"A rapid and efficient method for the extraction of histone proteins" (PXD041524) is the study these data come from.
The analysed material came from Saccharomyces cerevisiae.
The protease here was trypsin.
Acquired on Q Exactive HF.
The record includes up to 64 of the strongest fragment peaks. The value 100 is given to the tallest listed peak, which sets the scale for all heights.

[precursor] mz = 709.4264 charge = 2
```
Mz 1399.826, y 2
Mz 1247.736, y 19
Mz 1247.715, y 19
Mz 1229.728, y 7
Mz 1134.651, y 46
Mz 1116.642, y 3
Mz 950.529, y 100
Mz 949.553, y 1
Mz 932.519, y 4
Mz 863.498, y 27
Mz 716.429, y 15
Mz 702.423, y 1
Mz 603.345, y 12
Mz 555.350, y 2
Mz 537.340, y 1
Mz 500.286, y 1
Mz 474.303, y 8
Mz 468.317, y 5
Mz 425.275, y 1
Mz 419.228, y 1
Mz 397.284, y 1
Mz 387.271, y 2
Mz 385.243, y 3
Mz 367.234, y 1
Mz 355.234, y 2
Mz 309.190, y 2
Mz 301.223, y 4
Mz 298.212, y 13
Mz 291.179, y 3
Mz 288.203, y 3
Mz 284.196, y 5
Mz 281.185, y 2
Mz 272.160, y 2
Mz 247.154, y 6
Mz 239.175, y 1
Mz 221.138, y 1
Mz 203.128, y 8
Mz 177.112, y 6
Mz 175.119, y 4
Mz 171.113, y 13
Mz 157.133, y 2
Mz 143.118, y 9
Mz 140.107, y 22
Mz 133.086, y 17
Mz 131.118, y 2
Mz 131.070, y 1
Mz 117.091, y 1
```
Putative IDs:
#1 AVLK(prop)SFLESVIR (strong, 90%)
Modified residues: propionylation on K4; Elemental formula: C66H112N16O18; Intensity explained: 74%; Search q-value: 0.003; Protein: Histone H4 (HHF1, P02309); Residues: 57-68
Ions assigned:
| m/z | ion |
|---|---|
| 143.118 | a2 |
| 171.113 | b2 |
| 175.119 | y1 |
| 272.160 | internal K(prop)S |
| 284.196 | b3 |
| 288.203 | y2 |
| 298.212 | internal LK(prop) |
| 367.234 | internal LK(prop)S-H2O |
| 385.243 | internal LK(prop)S |
| 387.271 | y3 |
| 419.228 | internal K(prop)SF |
| 468.317 | b4 |
| 474.303 | y4 |
| 537.340 | b5-H2O |
| 555.350 | b5 |
| 603.345 | y5 |
| 702.423 | b6 |
| 716.429 | y6 |
| 863.498 | y7 |
| 932.519 | y8-H2O |
| 950.529 | y8 |
| 1116.642 | y9-H2O |
| 1134.651 | y9 |
| 1229.728 | y10-H2O |
| 1247.736 | y10 |